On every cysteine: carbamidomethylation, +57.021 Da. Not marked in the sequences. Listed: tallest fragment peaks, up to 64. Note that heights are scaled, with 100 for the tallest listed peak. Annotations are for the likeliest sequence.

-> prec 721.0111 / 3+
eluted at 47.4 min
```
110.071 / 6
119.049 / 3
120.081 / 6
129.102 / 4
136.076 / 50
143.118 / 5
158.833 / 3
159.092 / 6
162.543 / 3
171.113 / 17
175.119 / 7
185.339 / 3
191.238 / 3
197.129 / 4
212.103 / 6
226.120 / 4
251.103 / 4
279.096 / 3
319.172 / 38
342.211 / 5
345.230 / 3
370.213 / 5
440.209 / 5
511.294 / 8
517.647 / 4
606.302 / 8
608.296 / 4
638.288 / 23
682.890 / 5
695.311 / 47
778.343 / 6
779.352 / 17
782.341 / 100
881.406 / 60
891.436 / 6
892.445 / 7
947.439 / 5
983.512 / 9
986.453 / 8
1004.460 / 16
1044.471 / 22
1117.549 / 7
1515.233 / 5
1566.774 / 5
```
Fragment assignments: 175.119 is y1 | 319.172 is y3 | 638.288 is y6 | 695.311 is y7 | 782.341 is y8 | 881.406 is y9 | 1044.471 is y10 | 171.113 is b2 | 370.213 is b5 | 1004.460 is b11 | 1117.549 is b12 | 986.453 is b11-H2O | 143.118 is a2 | 342.211 is a5 | 120.081 is F immonium | 136.076 is Y immonium
Best candidate: GLAGATTLGDM[Oxidation]IYVSGGFDGSR
ID confidence: fairly confident, 90%
Other candidates: none
Modifications: oxidation on M11
Share of listed intensity explained: 74%
Backbone bonds with an ion: 10 of 21
Order taken from the database: G1-L2, A3-A5, T6-M11, G17-D19, G20-S21

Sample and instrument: The biological material was derived from Homo sapiens. Digest: trypsin. The fragments were produced by HCD.